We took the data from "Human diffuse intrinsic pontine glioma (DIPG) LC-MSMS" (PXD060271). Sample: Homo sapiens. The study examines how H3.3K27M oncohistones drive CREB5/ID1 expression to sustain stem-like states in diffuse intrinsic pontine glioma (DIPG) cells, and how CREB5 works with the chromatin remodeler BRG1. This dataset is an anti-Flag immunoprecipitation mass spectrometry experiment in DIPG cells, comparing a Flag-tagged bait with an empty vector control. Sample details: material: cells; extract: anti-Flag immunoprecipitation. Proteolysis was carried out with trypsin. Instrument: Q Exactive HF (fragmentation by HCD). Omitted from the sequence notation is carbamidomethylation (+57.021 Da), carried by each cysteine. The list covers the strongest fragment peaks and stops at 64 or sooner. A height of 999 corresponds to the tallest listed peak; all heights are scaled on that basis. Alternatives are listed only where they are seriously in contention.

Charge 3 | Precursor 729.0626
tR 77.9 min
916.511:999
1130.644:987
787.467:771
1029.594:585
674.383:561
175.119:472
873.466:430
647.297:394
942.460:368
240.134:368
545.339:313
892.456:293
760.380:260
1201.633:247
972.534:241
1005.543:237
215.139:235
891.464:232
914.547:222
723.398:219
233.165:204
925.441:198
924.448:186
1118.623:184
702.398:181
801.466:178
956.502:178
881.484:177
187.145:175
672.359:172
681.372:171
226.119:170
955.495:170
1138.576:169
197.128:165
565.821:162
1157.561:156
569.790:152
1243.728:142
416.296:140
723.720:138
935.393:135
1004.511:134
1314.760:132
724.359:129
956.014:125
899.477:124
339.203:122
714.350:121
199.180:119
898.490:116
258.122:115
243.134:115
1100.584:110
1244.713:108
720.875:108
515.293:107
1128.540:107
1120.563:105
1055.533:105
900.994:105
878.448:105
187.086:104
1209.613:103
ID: EKQQEVEAITLELEELKR
Confidence: secure
PTMs: none; Molecular formula: C94H161N25O34; Calculated monoisotopic mass: 2184.1638 Da; Precursor mass error: +1.0 ppm; Protein's organism: Homo sapiens; Residues whose order the peaks leave open: E1-E7, L16-K17
Identified fragments:
916.511:999 = y7
1130.644:987 = y9
787.467:771 = y6
1029.594:585 = y8
674.383:561 = y5
175.119:472 = y1
873.466:430 = none
647.297:394 = none
942.460:368 = b8
240.134:368 = b2-H2O
545.339:313 = y4
892.456:293 = none
760.380:260 = none
1201.633:247 = none
972.534:241 = none
1005.543:237 = none
215.139:235 = internal-IT
891.464:232 = none
914.547:222 = none
723.398:219 = p-NH3+++
233.165:204 = none
925.441:198 = b8-NH3
924.448:186 = b8-H2O
1118.623:184 = none
702.398:181 = none
801.466:178 = none
956.502:178 = none
881.484:177 = none
187.145:175 = internal-IT-CO
672.359:172 = none
681.372:171 = none
226.119:170 = none
955.495:170 = none
1138.576:169 = b10-H2O
197.128:165 = internal-IT-H2O
565.821:162 = y9++
1157.561:156 = none
569.790:152 = b10-H2O++
1243.728:142 = y10
416.296:140 = y3
723.720:138 = none
935.393:135 = none
1004.511:134 = none
1314.760:132 = y11
724.359:129 = b6-H2O
956.014:125 = y16-NH3++
899.477:124 = y7-NH3
339.203:122 = none
714.350:121 = none
199.180:119 = none
898.490:116 = y7-H2O
258.122:115 = none
243.134:115 = internal-LE
1100.584:110 = none
1244.713:108 = none
720.875:108 = none
515.293:107 = y8++
1128.540:107 = none
1120.563:105 = none
1055.533:105 = b9
900.994:105 = none
878.448:105 = none
187.086:104 = none
1209.613:103 = none